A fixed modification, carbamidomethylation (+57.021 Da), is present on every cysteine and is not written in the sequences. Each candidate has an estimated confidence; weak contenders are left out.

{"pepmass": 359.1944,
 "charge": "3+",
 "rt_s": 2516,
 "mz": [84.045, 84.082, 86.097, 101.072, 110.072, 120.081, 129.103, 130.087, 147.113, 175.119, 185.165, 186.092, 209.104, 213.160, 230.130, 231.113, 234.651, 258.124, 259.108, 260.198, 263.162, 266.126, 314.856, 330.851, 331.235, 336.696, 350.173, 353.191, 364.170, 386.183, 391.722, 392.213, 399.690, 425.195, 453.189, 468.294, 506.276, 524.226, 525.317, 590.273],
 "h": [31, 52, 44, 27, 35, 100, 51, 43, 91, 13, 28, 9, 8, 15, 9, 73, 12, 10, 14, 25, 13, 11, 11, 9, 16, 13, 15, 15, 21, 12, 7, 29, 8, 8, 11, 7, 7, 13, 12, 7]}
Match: QFQFGHALK (confident)
Calculated monoisotopic mass: 1074.5611 Da
Matched intensity: 76%
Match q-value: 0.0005
Protein's organism: Homo sapiens
Neutral mass: 1074.561 Da
What each peak is: Imm-Q-NH3 84.045 | Imm-K-NH3 84.082 | Imm-L/I 86.097 | a1 101.072 | Imm-H 110.072 | Imm-F 120.081 | y1-H2O 129.103 | y1-NH3 130.087 | y1 147.113 | int. HA 209.104 | y4++ 234.651 | b2-H2O 258.124 | b2-NH3 259.108 | y2 260.198 | y5++ 263.162 | int. GHA 266.126 | y3 331.235 | y6++ 336.696 | prec-H2O+++ 353.191 | b6-H2O++ 364.170 | b3-H2O 386.183 | y7-NH3++ 392.213 | b7-H2O++ 399.690 | y4 468.294 | y5 525.317 | b5-H2O 590.273

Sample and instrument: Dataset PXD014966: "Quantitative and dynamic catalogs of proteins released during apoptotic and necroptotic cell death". Taxon: Homo sapiens. The sample: time: 1 h; method: label-free. Digestion protease: trypsin. Precursors were fragmented using HCD.